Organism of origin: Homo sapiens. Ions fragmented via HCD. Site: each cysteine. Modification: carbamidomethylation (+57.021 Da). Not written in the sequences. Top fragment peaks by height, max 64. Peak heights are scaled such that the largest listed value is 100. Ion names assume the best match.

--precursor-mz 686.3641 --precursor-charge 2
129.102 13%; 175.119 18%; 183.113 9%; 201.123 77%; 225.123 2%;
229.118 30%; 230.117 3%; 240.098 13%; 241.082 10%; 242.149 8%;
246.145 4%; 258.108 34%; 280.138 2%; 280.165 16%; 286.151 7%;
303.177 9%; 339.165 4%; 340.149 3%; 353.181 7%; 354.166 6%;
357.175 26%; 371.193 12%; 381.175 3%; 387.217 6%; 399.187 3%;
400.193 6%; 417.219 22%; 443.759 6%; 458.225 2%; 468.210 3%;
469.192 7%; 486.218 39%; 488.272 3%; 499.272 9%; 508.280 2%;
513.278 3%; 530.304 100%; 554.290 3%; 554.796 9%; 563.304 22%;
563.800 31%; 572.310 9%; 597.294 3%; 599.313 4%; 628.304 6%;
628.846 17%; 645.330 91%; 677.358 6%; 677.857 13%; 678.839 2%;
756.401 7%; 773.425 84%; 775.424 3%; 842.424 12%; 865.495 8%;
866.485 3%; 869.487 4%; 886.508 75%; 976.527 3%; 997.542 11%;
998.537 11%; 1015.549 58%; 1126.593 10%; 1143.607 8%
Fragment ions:
- y4, 530.304
- y5, 645.330
- y6, 773.425
- a2, 201.123
- y7, 886.508
- y8, 1015.549
- b4, 486.218
- int. QE, 258.108
- y9-NH3^2, 563.800
- b2, 229.118
- b3, 357.175
- y3, 417.219
- y9-H2O^2, 563.304
- y1, 175.119
- y10^2, 628.846
- precursor-NH3^2, 677.857
- int. QE-H2O, 240.098
- int. LQE, 371.193
- b7, 842.424
- y8-H2O, 997.542
- y8-H2O+i, 998.537
- y9-NH3, 1126.593
- y8-H2O^2, 499.272
- y9^2, 572.310
- y2, 303.177
- int. LQ, 242.149
- y9, 1143.607
- y6-NH3, 756.401
- int. LQE-H2O, 353.181
- b4-NH3, 469.192
- y2-NH3, 286.151
- precursor-H2O^2, 677.358
- y6^2, 387.217
- y5-NH3, 628.304
- y3-NH3, 400.193
- y7^2, 443.759
- b3-H2O, 339.165
- y7-NH3, 869.487
- y4-NH3, 513.278
- b4-H2O, 468.210
- b3-NH3, 340.149
- a4, 458.225
- y8^2, 508.280
Likeliest peptide: N(+0.98)LQELKDLNQR
Confidence: firm, 99%
Competing matches: nothing close
Elemental formula: C57H98N18O21; Error: -1.3 ppm; Explained intensity: 89%; Backbone bonds with an ion: 10 of 10